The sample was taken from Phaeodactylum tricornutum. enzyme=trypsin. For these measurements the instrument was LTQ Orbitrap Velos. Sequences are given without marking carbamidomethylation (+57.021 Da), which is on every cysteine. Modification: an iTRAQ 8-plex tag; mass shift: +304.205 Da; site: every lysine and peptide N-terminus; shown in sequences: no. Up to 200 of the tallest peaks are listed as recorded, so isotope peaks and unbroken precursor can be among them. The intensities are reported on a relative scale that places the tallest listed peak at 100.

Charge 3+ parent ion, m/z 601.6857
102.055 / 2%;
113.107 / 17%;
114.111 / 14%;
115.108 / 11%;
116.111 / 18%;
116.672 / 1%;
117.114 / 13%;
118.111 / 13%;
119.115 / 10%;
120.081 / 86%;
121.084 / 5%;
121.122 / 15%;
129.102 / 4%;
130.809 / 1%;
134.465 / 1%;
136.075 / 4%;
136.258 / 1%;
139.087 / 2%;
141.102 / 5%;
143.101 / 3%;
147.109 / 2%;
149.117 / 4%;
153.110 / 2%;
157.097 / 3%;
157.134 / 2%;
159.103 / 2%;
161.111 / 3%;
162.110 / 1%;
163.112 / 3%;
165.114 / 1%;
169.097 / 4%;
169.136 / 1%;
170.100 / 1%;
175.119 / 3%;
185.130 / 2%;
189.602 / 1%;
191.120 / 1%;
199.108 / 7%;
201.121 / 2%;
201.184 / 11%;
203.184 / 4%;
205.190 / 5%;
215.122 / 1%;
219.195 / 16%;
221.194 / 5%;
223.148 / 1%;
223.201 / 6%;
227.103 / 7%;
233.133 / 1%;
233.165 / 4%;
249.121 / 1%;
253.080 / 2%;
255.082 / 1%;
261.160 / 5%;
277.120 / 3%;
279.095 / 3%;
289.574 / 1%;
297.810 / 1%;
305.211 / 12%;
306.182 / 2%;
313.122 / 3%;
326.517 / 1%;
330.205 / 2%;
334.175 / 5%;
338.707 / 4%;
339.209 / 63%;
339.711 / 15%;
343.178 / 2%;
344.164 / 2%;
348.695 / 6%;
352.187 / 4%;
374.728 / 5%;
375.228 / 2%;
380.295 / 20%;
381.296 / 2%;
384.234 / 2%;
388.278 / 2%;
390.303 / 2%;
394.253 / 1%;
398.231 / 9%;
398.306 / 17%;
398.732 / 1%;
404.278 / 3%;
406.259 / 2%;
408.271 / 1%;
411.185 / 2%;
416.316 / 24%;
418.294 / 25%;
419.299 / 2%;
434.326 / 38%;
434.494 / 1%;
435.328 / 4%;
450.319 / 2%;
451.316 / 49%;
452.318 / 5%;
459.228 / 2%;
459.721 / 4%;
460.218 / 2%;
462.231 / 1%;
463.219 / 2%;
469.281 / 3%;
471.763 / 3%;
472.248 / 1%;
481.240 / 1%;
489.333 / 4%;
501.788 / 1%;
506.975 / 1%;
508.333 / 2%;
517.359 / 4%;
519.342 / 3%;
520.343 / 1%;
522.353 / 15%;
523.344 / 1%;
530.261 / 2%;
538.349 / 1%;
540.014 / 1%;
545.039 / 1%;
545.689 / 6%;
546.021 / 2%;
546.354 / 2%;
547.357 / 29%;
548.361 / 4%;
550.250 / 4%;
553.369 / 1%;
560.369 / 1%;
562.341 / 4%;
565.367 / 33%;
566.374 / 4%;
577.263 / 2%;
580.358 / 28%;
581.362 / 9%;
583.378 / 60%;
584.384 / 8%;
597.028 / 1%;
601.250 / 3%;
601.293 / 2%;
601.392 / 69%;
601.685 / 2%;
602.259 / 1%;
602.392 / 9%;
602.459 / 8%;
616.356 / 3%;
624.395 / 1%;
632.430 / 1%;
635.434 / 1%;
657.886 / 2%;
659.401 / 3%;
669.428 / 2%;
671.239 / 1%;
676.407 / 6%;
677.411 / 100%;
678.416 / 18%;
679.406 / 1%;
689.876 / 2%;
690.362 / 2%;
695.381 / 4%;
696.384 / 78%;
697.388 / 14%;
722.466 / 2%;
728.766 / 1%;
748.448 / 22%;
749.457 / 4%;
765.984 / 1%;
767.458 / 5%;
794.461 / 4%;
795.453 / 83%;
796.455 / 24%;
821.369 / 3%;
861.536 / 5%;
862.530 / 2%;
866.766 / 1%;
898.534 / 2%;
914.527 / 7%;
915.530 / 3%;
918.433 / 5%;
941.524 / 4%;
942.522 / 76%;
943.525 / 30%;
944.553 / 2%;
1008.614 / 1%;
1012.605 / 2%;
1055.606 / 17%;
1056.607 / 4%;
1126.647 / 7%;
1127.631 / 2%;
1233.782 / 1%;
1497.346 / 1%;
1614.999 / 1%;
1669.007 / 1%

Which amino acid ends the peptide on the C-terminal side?
K, lysine.

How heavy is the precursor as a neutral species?
With 1.00728 as the proton mass, (m/z − 1.00728) × 3 = 1802.035 Da.

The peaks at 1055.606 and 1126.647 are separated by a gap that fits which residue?
The separation is 71.041, consistent with alanine (A) at residue mass 71.037.

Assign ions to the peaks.
E immonium (102.06) | reporter (113.11) | reporter (114.11) | reporter (115.11) | reporter (116.11) | reporter (117.11) | reporter (118.11) | reporter (119.12) | reporter (121.12) | Y immonium (136.08) | int AP-CO (141.10) | int AP (169.10) | int PE-CO (199.11) | int PE (227.10) | int FL-CO (233.17) | int FL (261.16) | int YD (279.10) | whole tag (305.21) | y3-H2O++ (330.21) | y3++ (339.21) | y3++ isotope (339.71) | y4++ (374.73) | y4++ isotope (375.23) | a1 (390.30) | b1 (418.29) | b1 isotope (419.30) | y1 (451.32) | y1 isotope (452.32) | a2 (553.37) | y2 (580.36) | y2 isotope (581.36) | prec+++ (601.69) | y3-H2O (659.40) | y3 (677.41) | y3 isotope (678.42) | b3 (696.38) | b3 isotope (697.39) | y4 (748.45) | y4 isotope (749.46) | a4 (767.46) | b4 (795.45) | b4 isotope (796.46) | y5 (861.54) | a5 (914.53) | a5 isotope (915.53) | b5 (942.52) | b5 isotope (943.53) | b6 (1055.61) | b6 isotope (1056.61) | b7 (1126.65)

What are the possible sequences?
LYDVFLAPEK (firm, 99%)